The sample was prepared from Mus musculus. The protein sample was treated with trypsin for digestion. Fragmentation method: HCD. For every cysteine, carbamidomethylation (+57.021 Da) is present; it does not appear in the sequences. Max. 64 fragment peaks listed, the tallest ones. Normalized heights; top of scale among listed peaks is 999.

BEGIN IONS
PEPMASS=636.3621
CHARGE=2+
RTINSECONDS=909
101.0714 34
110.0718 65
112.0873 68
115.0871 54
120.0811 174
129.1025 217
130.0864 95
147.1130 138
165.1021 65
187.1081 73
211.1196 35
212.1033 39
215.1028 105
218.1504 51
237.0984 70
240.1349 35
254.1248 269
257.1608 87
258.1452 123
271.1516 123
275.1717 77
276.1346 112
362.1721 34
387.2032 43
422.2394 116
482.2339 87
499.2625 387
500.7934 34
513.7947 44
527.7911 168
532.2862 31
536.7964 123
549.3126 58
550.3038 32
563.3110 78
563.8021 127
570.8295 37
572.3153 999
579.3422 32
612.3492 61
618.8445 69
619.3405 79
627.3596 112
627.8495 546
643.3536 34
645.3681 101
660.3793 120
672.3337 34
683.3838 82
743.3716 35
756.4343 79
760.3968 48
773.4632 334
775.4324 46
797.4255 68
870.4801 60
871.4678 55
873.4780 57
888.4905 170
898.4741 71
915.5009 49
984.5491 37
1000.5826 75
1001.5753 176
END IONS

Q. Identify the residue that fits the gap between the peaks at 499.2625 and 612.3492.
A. It works out to 113.0867, which fits leucine or isoleucine (L/I) (residue mass 113.0841).

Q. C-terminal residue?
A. That is lysine (K).

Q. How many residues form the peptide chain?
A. Residue count: 11.

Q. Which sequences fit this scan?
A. NRIDIANTRAK (confident, 99%)

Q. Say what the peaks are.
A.
  147.1130 y1 +K
  218.1504 y2 +A
  660.3793 y6
  773.4632 y7 +I
  888.4905 y8 +D
  1001.5753 y9 +I
  579.3422 y10(2+) +R
  271.1516 b2 +NR
  499.2625 b4 +ID
  612.3492 b5 +I
  683.3838 b6 +A
  797.4255 b7 +N
  898.4741 b8 +T
  527.7911 b9(2+) +R
  563.3110 b10(2+) +A
  129.1025 y1-18
  130.0864 y1-17
  572.3153 y5-17
  643.3536 y6-17
  756.4343 y7-17
  870.4801 y8-18
  871.4678 y8-17
  984.5491 y9-17
  570.8295 y10-17(2+)
  254.1248 b2-17
  482.2339 b4-17
  627.3596 prec-18(2+)
  627.8495 prec-17(2+)
  112.0873 imm(R-17)

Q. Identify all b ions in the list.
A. b2, b4, b5, b6, b7, b8, b9 and b10.

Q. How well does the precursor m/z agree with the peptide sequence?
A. The m/z calculates to 636.3626, so the error is -0.7 ppm.